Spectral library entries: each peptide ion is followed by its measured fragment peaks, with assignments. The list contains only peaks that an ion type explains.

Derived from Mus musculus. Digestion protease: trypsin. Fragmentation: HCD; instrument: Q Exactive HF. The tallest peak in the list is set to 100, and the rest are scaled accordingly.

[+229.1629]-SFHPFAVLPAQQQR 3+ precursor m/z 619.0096
(120.081 24) F immonium
(158.093 10) y1-NH3
(175.119 33) y1
(217.134 49) internal PF-CO
(230.170 65) whole tag
(245.128 35) internal PF
(257.124 10) internal QQ
(297.155 15) internal PAQ
(301.168 12) b3++
(316.165 32) internal PFA
(317.202 35) b1
(425.214 9) internal PAQQ
(436.275 17) a2
(458.748 8) b6++
(464.271 63) b2
(573.335 43) a3
(601.330 100) b3
(630.332 9) y5
(710.359 15) y6-NH3
(727.384 74) y6
(840.467 16) y7
(939.537 8) y8
(1010.570 13) y9
Match confidence: very high

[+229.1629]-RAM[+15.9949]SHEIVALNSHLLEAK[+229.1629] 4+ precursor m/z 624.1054
(230.170 100) whole tag
(376.276 39) y1
(447.312 46) y2
(479.243 5) b6++
(535.785 9) b7++
(576.356 53) y3
(585.318 6) b8++
(620.837 19) b9++
(689.440 64) y4
(734.401 5) b11++
(802.524 21) y5
(957.476 8) b6
Match confidence: very high